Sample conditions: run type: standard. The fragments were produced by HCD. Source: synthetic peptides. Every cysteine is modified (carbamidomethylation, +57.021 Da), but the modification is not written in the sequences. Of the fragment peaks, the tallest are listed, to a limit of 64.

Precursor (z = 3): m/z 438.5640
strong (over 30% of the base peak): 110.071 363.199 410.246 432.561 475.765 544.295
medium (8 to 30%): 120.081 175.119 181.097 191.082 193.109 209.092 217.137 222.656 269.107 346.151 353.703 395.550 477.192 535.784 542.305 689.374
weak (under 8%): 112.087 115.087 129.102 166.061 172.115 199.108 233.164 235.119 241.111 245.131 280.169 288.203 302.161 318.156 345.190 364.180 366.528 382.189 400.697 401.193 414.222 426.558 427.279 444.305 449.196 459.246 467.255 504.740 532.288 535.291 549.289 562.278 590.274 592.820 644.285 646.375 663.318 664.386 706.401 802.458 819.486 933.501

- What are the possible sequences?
  EPHMLFDRIR (prob. 99%)

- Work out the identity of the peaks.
  175.119 [y1] | 288.203 [y2] | 444.305 [y3] | 222.656 [y3++] | 280.169 [y4++] | 706.401 [y5] | 353.703 [y5++] | 819.486 [y6] | 410.246 [y6++] | 475.765 [y7++] | 544.295 [y8++] | 363.199 [y8+++] | 592.820 [y9++] | 395.550 [y9+++] | 427.279 [y3-NH3] | 542.305 [y4-NH3] | 689.374 [y5-NH3] | 345.190 [y5-NH3++] | 802.458 [y6-NH3] | 933.501 [y7-NH3] | 467.255 [y7-NH3++] | 535.291 [y8-H2O++] | 535.784 [y8-NH3++] | 209.092 [b2-H2O] | 346.151 [b3-H2O] | 477.192 [b4-H2O] | 590.274 [b5-H2O] | 504.740 [b8-H2O++] | 199.108 [a2] | 432.561 [precursor-H2O+++] | 217.137 [int(ML-CO)] | 235.119 [int(PH)] | 241.111 [int(HM-CO)] | 245.131 [int(ML)] | 269.107 [int(HM)] | 382.189 [int(HML)] | 532.288 [int(LFDR)] | 110.071 [Imm-H] | 112.087 [Imm-R-NH3] | 120.081 [Imm-F]